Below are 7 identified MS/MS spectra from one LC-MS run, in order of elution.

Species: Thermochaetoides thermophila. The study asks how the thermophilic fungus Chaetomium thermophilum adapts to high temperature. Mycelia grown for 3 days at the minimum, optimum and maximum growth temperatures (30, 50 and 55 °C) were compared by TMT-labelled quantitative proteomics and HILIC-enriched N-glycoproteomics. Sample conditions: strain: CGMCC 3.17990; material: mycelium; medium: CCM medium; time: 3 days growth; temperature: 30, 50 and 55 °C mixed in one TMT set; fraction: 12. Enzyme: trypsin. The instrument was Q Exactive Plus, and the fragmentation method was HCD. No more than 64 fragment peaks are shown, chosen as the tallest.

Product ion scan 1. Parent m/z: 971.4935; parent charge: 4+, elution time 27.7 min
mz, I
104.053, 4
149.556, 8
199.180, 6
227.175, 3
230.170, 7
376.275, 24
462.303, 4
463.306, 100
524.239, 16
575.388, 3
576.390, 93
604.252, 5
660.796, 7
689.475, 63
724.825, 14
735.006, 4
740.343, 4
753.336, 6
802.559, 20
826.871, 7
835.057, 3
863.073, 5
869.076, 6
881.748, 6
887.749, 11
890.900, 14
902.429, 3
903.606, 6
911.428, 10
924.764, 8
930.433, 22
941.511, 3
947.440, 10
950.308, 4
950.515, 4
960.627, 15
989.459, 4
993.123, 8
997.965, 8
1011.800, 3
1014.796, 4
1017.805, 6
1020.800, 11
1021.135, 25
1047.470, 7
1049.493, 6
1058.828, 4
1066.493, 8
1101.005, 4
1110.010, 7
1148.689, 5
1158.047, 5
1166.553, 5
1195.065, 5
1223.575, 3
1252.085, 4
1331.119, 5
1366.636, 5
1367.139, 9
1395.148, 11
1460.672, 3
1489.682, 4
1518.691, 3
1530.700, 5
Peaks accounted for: 104.053 [imm M] | 199.180 [int(LL-CO)] | 227.175 [int(LL)] | 230.170 [cleaved tag] | 376.275 [y(1)] | 463.306 [y(2)] | 524.239 [b(7)^2] | 576.390 [y(3)] | 604.252 [b(8)^2] | 660.796 [b(9)^2] | 689.475 [y(4)] | 724.825 [b(10)^2] | 740.343 [b(17)^3] | 753.336 [b(11)^2] | 802.559 [y(5)] | 826.871 [b(12)^2] | 835.057 [b(21)^3] | 887.749 [b(23)^3] | 890.900 [b(13)^2] | 903.606 [y(6)] | 911.428 [b(24)^3] | 930.433 [b(25)^3] | 947.440 [b(14)^2] | 960.627 [y(7)] | 989.459 [b(15)-NH3^2] | 993.123 [b(27)^3] | 997.965 [b(15)^2] | 1047.470 [b(7)] | 1066.493 [b(16)^2] | 1101.005 [b(17)-H2O^2] | 1110.010 [b(17)^2] | 1148.689 [y(9)] | 1158.047 [b(18)-NH3^2] | 1166.553 [b(18)^2] | 1195.065 [b(19)^2] | 1223.575 [b(20)^2] | 1252.085 [b(21)^2] | 1331.119 [b(23)^2] | 1366.636 [b(24)^2] | 1367.139 [b(24)^2 M+1] | 1395.148 [b(25)^2] | 1460.672 [b(26)^2] | 1530.700 [b(28)-H2O^2]
Candidates:
1) (+229.16)-REAEGC(+57.02)DC(+57.02)LQGFQITHSLGGGTGAGMGTLLISK(+229.16) at M+3, probability 0.99
Elemental formula: C158[13C]8H273N45[15N]2O53S3; Theoretical neutral mass: 3878.9483 Da; From protein: Tubulin beta chain (CTHT_0041050, G0SA54)

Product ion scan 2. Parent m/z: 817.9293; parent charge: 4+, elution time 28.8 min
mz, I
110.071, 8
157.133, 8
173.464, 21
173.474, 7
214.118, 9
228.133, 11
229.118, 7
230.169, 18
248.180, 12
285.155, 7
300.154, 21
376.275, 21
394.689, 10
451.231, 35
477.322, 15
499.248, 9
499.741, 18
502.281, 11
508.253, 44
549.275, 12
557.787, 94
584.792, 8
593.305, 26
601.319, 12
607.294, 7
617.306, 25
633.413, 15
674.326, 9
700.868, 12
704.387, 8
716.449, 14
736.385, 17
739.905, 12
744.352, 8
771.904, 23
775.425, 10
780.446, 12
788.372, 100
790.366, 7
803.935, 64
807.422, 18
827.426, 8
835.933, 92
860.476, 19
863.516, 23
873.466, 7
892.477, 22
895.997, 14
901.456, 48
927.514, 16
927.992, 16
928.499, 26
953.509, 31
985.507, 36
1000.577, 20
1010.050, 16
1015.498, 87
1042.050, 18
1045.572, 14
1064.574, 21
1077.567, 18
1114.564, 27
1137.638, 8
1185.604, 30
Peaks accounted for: 110.071 [imm H] | 214.118 [int(NV)] | 228.133 [int(NL)] | 229.118 [int(ID)] | 230.169 [cleaved tag] | 285.155 [int(GNL)] | 300.154 [int(AID)] | 376.275 [y(1)] | 477.322 [y(2)] | 502.281 [b(3)] | 601.319 [y(8)^2] | 617.306 [b(4)] | 633.413 [y(4)] | 674.326 [b(5)] | 700.868 [y(10)^2] | 704.387 [y(11)-CH4SO^2] | 716.449 [y(5)-CH4SO] | 736.385 [y(11)^2] | 739.905 [y(12)-CH4SO^2] | 771.904 [y(12)^2] | 775.425 [y(13)-CH4SO^2] | 780.446 [y(5)] | 788.372 [b(6)] | 803.935 [y(14)-CH4SO^2] | 807.422 [y(13)^2] | 827.426 [y(14)-NH3^2] | 835.933 [y(14)^2] | 860.476 [y(15)-CH4SO^2] | 863.516 [y(6)-CH4SO] | 873.466 [a(7)] | 892.477 [y(15)^2] | 895.997 [y(16)-CH4SO^2] | 901.456 [b(7)] | 927.514 [y(6)] | 927.992 [y(16)^2] | 928.499 [y(16)^2 M+1] | 953.509 [y(17)-CH4SO^2] | 985.507 [y(17)^2] | 1000.577 [y(7)-CH4SO] | 1010.050 [y(18)-CH4SO^2] | 1015.498 [b(8)] | 1042.050 [y(18)^2] | 1045.572 [y(19)-CH4SO^2] | 1064.574 [y(7)] | 1077.567 [y(19)^2] | 1114.564 [b(9)] | 1137.638 [y(8)-CH4SO] | 1185.604 [b(10)]
Candidates:
1) (+229.16)-NGTDGNLNVAIDAIGAAAAQHHFM(+15.99)GVTK(+229.16) at M+1, probability 0.99
Elemental formula: C135[13C]8H229N39[15N]2O44S; Theoretical neutral mass: 3266.6872 Da; From protein: Phospho-2-dehydro-3-deoxyheptonate aldolase (CTHT_0044960, G0S988)

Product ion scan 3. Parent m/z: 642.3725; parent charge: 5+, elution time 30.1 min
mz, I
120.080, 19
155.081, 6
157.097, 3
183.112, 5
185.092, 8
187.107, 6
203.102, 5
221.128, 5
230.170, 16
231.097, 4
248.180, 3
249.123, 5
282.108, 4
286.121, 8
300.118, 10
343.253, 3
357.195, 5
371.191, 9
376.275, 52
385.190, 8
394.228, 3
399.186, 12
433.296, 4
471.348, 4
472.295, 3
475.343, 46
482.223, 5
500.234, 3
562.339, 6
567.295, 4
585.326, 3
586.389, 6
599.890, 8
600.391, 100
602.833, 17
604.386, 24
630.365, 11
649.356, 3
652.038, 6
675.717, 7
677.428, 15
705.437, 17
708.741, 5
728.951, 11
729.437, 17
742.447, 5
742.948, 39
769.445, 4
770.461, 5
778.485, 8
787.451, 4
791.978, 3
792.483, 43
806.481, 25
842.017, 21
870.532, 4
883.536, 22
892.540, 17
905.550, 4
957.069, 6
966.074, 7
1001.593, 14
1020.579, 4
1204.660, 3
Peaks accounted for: 120.080 [imm F] | 155.081 [int(PG)] | 157.097 [int(GV)] | 185.092 [int(PS)] | 203.102 [int(TT)] | 221.128 [int(TF-CO)] | 230.170 [cleaved tag] | 231.097 [int(ET)] | 249.123 [int(TF)] | 282.108 [int(PSN(+0.98)-H2O)] | 286.121 [int(PGM)] | 300.118 [int(PSN(+0.98))] | 343.253 [b(1)] | 376.275 [y(1)] | 385.190 [int(PGMV)] | 399.186 [int(PSN(+0.98)V)] | 471.348 [int(LK(+229.16))] | 472.295 [b(2)] | 475.343 [y(2)] | 500.234 [int(PSN(+0.98)VT)] | 600.391 [b(7)^2] | 602.833 [y(9)^2] | 604.386 [y(3)] | 630.365 [b(4)] | 677.428 [b(9)^2] | 705.437 [y(4)] | 729.437 [b(5)] | 742.948 [b(10)^2] | 792.483 [b(11)^2] | 806.481 [y(5)] | 842.017 [b(12)^2] | 883.536 [b(13)-H2O^2] | 892.540 [b(13)^2] | 905.550 [y(6)] | 957.069 [b(14)-H2O^2] | 966.074 [b(14)^2] | 1001.593 [b(15)^2] | 1020.579 [y(7)] | 1204.660 [y(9)]
Candidates:
1) (+229.16)-IETGVLK(+229.16)PGMVVTFAPSN(+0.98)VTTEVK(+229.16) at M+2, probability 0.90
Elemental formula: C137[13C]12H248N29[15N]3O42S; Theoretical neutral mass: 3204.8288 Da; From protein: Elongation factor 1-alpha (CTHT_0012210, G0S136)

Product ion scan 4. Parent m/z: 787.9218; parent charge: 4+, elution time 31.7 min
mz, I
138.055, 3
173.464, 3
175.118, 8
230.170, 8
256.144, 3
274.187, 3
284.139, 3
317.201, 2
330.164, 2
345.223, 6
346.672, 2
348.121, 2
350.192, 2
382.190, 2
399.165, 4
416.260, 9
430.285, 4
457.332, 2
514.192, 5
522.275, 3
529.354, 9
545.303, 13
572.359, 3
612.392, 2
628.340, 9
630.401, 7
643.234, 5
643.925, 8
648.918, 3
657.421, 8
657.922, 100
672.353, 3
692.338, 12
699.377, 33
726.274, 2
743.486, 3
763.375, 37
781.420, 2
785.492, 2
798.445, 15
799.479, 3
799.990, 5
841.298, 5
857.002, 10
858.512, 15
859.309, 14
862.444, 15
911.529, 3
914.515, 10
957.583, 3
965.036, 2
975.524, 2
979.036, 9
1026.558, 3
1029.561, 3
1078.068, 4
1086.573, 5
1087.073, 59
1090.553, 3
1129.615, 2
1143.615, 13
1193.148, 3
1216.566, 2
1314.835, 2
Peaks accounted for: 175.118 [y(1)] | 230.170 [cleaved tag] | 256.144 [int(PW-CO)] | 274.187 [y(2)] | 284.139 [int(PW)] | 317.201 [b(1)] | 330.164 [int(TLD)] | 345.223 [y(3)] | 346.672 [y(6)^2] | 348.121 [int(AM(+15.99)E)] | 350.192 [y(7)-CH4SO^2] | 382.190 [y(7)^2] | 399.165 [int(PWD)] | 416.260 [y(4)] | 430.285 [b(2)] | 457.332 [int(VK(+229.16))] | 514.192 [int(PWDD)] | 529.354 [b(3)] | 545.303 [y(5)] | 572.359 [int(DVK(+229.16))] | 612.392 [b(4)-H2O] | 628.340 [y(6)-CH4SO] | 630.401 [b(4)] | 643.234 [int(PWDDE)] | 648.918 [b(8)-H2O^2] | 657.922 [b(8)^2] | 692.338 [y(6)] | 699.377 [y(7)-CH4SO] | 743.486 [b(5)] | 763.375 [y(7)] | 798.445 [y(8)-CH4SO] | 857.002 [b(11)^2] | 858.512 [b(6)] | 862.444 [y(8)] | 911.529 [y(9)-CH4SO] | 914.515 [b(12)^2] | 957.583 [b(7)] | 975.524 [y(9)] | 979.036 [b(13)^2] | 1026.558 [y(10)-CH4SO] | 1029.561 [b(14)^2] | 1078.068 [b(15)-H2O^2] | 1087.073 [b(15)^2] | 1090.553 [y(10)] | 1143.615 [b(16)^2] | 1193.148 [b(17)^2] | 1314.835 [b(8)]
Candidates:
1) (+229.16)-SLVTLDVK(+229.16)PWDDETDLVAM(+15.99)EAAVR at M+1, probability 0.99
Elemental formula: C133[13C]8H229N31[15N]2O45S; Theoretical neutral mass: 3146.6575 Da; From protein: Elongation factor 1-beta (CTHT_0047780, G0SAU1)

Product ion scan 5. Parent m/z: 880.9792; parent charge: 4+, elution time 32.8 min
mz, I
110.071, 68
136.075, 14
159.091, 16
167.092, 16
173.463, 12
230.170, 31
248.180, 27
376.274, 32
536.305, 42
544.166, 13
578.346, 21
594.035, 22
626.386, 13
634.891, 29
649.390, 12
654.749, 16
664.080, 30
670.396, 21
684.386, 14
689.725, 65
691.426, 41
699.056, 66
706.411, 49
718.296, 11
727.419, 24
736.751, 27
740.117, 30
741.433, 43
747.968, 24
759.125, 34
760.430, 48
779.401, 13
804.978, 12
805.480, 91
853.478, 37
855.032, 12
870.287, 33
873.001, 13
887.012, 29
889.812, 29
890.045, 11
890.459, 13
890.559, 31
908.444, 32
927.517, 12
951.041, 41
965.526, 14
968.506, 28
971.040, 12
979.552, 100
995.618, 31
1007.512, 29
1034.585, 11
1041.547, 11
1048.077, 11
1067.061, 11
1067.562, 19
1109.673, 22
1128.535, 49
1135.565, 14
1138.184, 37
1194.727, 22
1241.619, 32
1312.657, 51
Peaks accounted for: 110.071 [imm H] | 136.075 [imm Y] | 230.170 [cleaved tag] | 376.274 [y(1)] | 536.305 [y(2)] | 578.346 [b(6)^2] | 649.390 [y(3)] | 691.426 [b(8)^2] | 699.056 [b(14)^3] | 706.411 [y(4)] | 736.751 [b(15)^3] | 747.968 [b(9)^2] | 760.430 [b(16)^3] | 805.480 [b(10)^2] | 853.478 [y(5)] | 887.012 [b(11)^2] | 889.812 [b(19)^3] | 951.041 [b(12)^2] | 968.506 [y(6)] | 971.040 [b(13)-NH3^2] | 979.552 [b(13)^2] | 1048.077 [b(14)^2] | 1128.535 [y(7)] | 1241.619 [y(8)] | 1312.657 [y(9)]
Candidates:
1) (+229.16)-DLK(+229.16)PENILLDYQGHIALC(+57.02)DFGLC(+57.02)K(+229.16) at M+1, probability 0.99
Elemental formula: C150[13C]12H258N35[15N]3O44S2; Theoretical neutral mass: 3518.8874 Da; From protein: non-specific serine/threonine protein kinase (CTHT_0035130, G0S6P6)

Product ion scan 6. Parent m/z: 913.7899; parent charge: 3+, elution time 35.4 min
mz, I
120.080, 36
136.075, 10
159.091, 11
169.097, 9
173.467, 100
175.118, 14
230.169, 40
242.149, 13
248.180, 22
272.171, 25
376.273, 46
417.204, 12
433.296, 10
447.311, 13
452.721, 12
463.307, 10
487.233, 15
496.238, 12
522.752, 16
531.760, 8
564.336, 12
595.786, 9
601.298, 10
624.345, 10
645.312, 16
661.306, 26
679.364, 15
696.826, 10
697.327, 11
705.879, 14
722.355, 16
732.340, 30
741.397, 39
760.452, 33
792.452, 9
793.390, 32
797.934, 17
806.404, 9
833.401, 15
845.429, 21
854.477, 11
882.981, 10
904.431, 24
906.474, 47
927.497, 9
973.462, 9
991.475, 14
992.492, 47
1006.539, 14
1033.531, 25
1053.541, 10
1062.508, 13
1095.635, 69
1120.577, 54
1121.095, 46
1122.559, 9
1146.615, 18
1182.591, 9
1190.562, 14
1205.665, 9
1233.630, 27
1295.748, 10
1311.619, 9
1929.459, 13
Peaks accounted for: 120.080 [imm F] | 175.118 [y(1)] | 230.169 [cleaved tag] | 272.171 [y(2)] | 645.312 [y(5)] | 732.340 [y(6)] | 833.401 [b(5)] | 845.429 [y(7)] | 904.431 [b(6)] | 973.462 [b(7)-H2O] | 991.475 [b(7)] | 992.492 [y(8)] | 1062.508 [b(8)] | 1190.562 [b(9)] | 1233.630 [y(10)]
Candidates:
1) (+229.16)-VNM(+15.99)QDASAQMALLQFISC(+57.02)NVPR at M+1, probability 0.99
Elemental formula: C113[13C]4H193N32[15N]O36S3; Theoretical neutral mass: 2737.3553 Da; From protein: Aconitate hydratase, mitochondrial (CTHT_0062780, G0SE79)

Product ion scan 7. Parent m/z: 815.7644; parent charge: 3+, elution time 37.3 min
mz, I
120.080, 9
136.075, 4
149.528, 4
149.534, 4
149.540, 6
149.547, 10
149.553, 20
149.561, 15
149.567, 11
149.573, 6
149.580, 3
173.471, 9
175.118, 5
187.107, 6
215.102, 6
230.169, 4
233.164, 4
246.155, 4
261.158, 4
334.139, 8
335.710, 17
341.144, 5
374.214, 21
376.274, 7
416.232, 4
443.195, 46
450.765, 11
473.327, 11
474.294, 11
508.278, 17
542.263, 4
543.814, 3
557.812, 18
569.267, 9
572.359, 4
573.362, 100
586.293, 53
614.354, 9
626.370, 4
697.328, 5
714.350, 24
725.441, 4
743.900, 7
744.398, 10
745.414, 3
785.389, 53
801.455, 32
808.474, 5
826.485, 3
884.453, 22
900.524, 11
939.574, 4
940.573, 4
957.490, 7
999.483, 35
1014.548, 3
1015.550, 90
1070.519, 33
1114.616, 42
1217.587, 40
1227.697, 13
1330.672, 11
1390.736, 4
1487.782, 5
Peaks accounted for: 120.080 [imm F] | 175.118 [y(1)] | 187.107 [int(VD-CO)] | 215.102 [int(VD)] | 230.169 [cleaved tag] | 233.164 [int(IF-CO)] | 246.155 [y(2)] | 261.158 [int(IF)] | 334.139 [int(FAD)] | 341.144 [int(QPD)] | 374.214 [y(3)] | 443.195 [int(PMVD)] | 474.294 [b(2)] | 542.263 [int(PMVDV)] | 569.267 [y(5)-NH3] | 573.362 [b(3)] | 586.293 [y(5)] | 697.328 [y(6)-NH3] | 714.350 [y(6)] | 785.389 [y(7)] | 801.455 [b(5)] | 884.453 [y(8)] | 900.524 [b(6)] | 999.483 [y(9)] | 1015.550 [b(7)] | 1070.519 [y(10)] | 1114.616 [b(8)] | 1217.587 [y(11)] | 1227.697 [b(9)] | 1330.672 [y(12)]
Candidates:
1) (+229.16)-MLVPMVDVIFADVAQPDQAR at M+1, probability 0.99
Elemental formula: C106[13C]4H179N26[15N]O31S2; Theoretical neutral mass: 2443.2806 Da; From protein: rRNA 2'-O-methyltransferase fibrillarin (CTHT_0067980, G0SGY2)